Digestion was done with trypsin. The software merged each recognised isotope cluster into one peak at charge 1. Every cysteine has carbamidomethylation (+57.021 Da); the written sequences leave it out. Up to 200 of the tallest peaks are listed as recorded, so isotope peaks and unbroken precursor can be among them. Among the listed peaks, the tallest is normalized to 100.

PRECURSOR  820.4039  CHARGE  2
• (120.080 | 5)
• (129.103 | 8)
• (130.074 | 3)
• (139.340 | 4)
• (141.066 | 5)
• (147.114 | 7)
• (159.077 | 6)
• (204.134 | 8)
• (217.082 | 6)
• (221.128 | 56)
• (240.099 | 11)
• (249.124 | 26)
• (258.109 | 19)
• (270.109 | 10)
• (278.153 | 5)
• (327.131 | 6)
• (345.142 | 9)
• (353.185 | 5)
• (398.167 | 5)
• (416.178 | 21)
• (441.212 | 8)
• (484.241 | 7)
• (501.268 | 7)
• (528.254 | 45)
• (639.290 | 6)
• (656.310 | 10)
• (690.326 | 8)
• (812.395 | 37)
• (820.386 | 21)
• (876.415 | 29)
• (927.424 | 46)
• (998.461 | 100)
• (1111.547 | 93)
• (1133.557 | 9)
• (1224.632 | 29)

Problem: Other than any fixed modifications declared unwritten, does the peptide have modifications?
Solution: Yes - deamidation on N8.

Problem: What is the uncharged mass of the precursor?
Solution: 1638.793 Da, where the mass equals 2 times (m/z − 1.00728).

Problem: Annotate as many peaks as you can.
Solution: 147.114: y1, 278.153: y2, 441.212: y3, 528.254: y4, 656.310: y5, 812.395: y7, 927.424: y8, 998.461: y9, 1111.547: y10, 1224.632: y11, 159.077: b2, 416.178: b4, 129.103: y1-H2O, 639.290: y5-NH3, 141.066: b2-H2O, 270.109: b3-H2O, 398.167: b4-H2O, 217.082: internal SE, 240.099: internal EQ-H2O, 258.109: internal EQ, 327.131: internal SEQ-H2O, 345.142: internal SEQ

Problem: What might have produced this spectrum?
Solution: {"ASEQLLAN[Deamidated]GVQSYMK": "99%"}

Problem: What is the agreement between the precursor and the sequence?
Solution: Against the calculated m/z of 820.4034, the error is +0.6 ppm.

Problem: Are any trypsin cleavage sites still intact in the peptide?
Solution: Missed cleavages: none.